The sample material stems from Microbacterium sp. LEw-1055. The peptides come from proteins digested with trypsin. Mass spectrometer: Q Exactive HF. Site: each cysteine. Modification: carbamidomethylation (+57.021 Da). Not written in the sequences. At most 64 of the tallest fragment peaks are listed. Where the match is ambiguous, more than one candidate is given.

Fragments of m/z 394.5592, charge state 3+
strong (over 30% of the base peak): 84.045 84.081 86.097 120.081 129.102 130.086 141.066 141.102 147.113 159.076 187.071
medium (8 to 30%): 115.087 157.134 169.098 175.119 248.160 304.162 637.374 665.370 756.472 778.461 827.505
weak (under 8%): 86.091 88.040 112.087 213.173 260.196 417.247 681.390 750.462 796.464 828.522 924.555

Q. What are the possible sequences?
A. ADAPASRPGVLK
Match confidence: 99%

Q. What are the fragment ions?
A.
147.113: y1
260.196: y2
756.472: y7
827.505: y8
924.555: y9
187.071: b2
129.102: y1-H2O
130.086: y1-NH3
159.076: a2
141.102: internal AP-CO
169.098: internal AP
84.081: Imm-K-NH3
86.097: Imm-L/I
88.040: Imm-D
112.087: Imm-R-NH3

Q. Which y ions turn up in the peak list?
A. y1, y2, y7, y8 and y9.

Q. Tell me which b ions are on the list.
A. b2.

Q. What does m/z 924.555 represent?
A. m/z 924.555, ion y9, the last 9 residues (PASRPGVLK), charge 1+.

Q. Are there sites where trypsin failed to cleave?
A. No.